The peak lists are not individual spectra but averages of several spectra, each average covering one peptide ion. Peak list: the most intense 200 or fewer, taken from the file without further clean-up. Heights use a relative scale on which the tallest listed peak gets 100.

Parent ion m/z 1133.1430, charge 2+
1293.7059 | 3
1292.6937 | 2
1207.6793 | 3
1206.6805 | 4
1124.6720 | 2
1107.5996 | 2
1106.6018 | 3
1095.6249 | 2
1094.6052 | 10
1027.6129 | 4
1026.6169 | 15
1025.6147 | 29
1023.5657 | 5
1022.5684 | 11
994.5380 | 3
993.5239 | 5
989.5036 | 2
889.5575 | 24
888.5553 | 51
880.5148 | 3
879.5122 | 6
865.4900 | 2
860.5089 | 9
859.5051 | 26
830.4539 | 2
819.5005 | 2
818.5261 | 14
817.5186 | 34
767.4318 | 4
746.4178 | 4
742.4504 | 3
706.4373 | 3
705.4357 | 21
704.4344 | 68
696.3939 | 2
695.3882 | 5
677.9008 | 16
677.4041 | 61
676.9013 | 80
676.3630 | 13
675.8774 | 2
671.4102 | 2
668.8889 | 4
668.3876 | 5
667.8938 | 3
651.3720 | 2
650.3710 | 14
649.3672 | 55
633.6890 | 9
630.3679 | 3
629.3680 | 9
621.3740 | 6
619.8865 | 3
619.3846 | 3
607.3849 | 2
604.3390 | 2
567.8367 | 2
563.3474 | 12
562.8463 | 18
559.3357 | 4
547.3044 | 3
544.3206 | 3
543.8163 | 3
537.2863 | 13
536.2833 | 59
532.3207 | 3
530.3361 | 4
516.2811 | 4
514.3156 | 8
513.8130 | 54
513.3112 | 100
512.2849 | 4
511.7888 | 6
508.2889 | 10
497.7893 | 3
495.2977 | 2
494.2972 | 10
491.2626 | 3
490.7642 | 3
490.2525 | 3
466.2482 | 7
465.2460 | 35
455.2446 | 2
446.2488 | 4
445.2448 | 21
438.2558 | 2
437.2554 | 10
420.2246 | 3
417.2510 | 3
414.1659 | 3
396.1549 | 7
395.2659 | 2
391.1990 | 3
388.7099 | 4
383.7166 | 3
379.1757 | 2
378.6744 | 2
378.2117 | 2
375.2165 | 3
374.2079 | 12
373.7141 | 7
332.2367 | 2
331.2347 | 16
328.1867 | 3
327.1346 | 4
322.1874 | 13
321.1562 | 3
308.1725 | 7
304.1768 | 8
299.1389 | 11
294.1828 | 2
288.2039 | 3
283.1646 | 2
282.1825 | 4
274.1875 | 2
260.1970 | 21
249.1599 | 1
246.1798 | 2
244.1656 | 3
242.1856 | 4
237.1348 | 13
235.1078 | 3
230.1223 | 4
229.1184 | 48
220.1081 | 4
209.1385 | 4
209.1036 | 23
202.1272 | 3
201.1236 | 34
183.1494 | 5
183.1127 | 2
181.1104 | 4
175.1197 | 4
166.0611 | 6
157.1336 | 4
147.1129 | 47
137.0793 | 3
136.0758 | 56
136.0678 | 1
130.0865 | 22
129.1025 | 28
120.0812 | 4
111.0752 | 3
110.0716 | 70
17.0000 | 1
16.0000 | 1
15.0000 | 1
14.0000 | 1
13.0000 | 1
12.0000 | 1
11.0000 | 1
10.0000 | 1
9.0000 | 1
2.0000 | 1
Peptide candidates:
#1 M[Oxidation]QPGITLRDLVHAIPLYAIK	99%
Calculated mass: 2264.2715 Da; Share of listed intensity explained: 60%; Bond coverage: 12 of 19; Source protein: Aconitate hydratase B (acnB, P36683); Protein's organism: Escherichia coli
Explained peaks:
  147.1129 y1
  260.1970 y2
  331.2347 y3
  494.2972 y4
  607.3849 y5
  704.4344 y6
  817.5186 y7
  888.5553 y8
  1025.6147 y9
  562.8463 y10++
  619.3846 y11++
  676.9013 y12++
  129.1025 y1-H2O
  130.0865 y1-NH3
  242.1856 y2-H2O
  667.8938 y12-H2O++
  668.3876 y12-NH3++
  181.1104 int HA-CO
  201.1236 int DL-CO
  209.1036 int HA
  209.1385 int VH-CO
  229.1184 int DL
  235.1078 int YA
  237.1348 int VH
  282.1825 int AIP
  308.1725 int VHA
  322.1874 int HAI
  328.1867 int DLV
  374.2079 int PLY
  395.2659 int AIPL
  445.2448 int PLYA
  465.2460 int DLVH
  110.0716 imm H
  136.0758 imm Y
  111.0752 imm H isotope
  137.0793 imm Y isotope
  202.1272 int DL-CO isotope
  230.1223 int DL isotope
  332.2367 y3 isotope
  375.2165 int PLY isotope
  446.2488 int PLYA isotope
  466.2482 int DLVH isotope
  495.2977 y4 isotope
  563.3474 y10++ isotope
  619.8865 y11++ isotope
  668.8889 y12-NH3++ isotope
  677.4041 y12++ isotope
  677.9008 y12++ 2nd isotope
  705.4357 y6 isotope
  706.4373 y6 2nd isotope
  818.5261 y7 isotope
  889.5575 y8 isotope
  1026.6169 y9 isotope
  1027.6129 y9 2nd isotope

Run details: Sample source (organism): Escherichia coli. The experiment used HCD for fragmentation.